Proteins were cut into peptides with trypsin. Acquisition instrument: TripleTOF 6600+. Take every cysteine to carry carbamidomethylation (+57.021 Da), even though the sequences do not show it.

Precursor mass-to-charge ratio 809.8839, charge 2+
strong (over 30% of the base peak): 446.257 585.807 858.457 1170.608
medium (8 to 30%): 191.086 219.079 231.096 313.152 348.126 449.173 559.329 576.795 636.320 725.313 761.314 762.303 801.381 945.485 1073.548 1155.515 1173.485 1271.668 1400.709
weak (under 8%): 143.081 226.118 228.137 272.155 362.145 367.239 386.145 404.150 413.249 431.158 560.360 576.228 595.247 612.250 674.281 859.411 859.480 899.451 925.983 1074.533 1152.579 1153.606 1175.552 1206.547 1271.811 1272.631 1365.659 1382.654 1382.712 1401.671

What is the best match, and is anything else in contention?
SMETPQSPSDIPTTK
How sure: confident, 99%

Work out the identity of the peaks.
  446.26 y4
  858.46 y8
  945.49 y9
  1073.55 y10
  1170.61 y11
  585.81 y11^2
  1271.67 y12
  636.32 y12^2
  1400.71 y13
  219.08 b2
  348.13 b3
  449.17 b4
  674.28 b6
  761.31 b7
  1152.58 y11-H2O
  576.80 y11-H2O^2
  1382.65 y13-H2O
  431.16 b4-H2O
  1155.52 b11-H2O
  191.09 a2
  801.38 precursor-NH3^2
  226.12 int PQ
  231.10 int ET
  313.15 int PQS

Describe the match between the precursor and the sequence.
Against the calculated m/z of 809.8851, the error is -1.5 ppm.

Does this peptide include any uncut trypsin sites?
Count: 0.

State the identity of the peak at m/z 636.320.
m/z 636.320 represents y12^2, namely the last 12 residues (TPQSPSDIPTTK), charge 2+.